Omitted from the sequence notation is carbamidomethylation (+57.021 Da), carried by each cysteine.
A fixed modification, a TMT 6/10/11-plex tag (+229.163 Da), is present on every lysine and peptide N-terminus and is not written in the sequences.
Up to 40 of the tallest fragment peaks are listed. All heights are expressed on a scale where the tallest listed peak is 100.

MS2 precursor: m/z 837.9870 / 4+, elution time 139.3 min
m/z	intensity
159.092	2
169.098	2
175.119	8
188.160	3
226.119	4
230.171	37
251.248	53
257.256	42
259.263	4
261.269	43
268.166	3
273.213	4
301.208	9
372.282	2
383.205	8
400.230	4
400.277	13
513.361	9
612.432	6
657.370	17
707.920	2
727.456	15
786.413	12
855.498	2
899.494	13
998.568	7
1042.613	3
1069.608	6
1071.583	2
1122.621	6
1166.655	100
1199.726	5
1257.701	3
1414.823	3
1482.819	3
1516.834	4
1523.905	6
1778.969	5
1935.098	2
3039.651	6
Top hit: AVLVDKDQSPQWKPAVIEGVTPQR (prob. 99%)
Molecular formula: C143[13C]12H253N36[15N]3O42; Monoisotopic mass: 3347.9174 Da; Precursor error: +0.4 ppm; Share of listed intensity explained: 62%; Cleavages seen: 16 of 23; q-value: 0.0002; Organism: Mytilus galloprovincialis; Observed mass: 3347.919 Da
Peaks accounted for:
  175.119 y1
  400.230 y3
  657.370 y6
  786.413 y7
  899.494 y8
  998.568 y9
  1069.608 y10
  1166.655 y11
  1523.905 y12
  855.498 y13^2+
  1935.098 y15
  301.208 b1
  400.277 b2
  513.361 b3
  612.432 b4
  727.456 b5
  1414.823 b9
  707.920 b9^2+
  383.205 y3-17
  273.213 a1
  372.282 a2
  169.098 internal-PA
  226.119 internal-PQ
  268.166 internal-PAV
  159.092 immonium W
  230.171 tag ion

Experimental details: The sample was prepared from Mytilus galloprovincialis. Sample details: run type: fraction series; material: gills; mixed conditions: control, solvent control (acetone) and TDCPP 10 µg/L at 7 and 28 days; extract: high pH reversed-phase peptide fraction; fraction: fraction 7. Digestion protease: trypsin. Instrument of acquisition: LTQ Orbitrap Elite.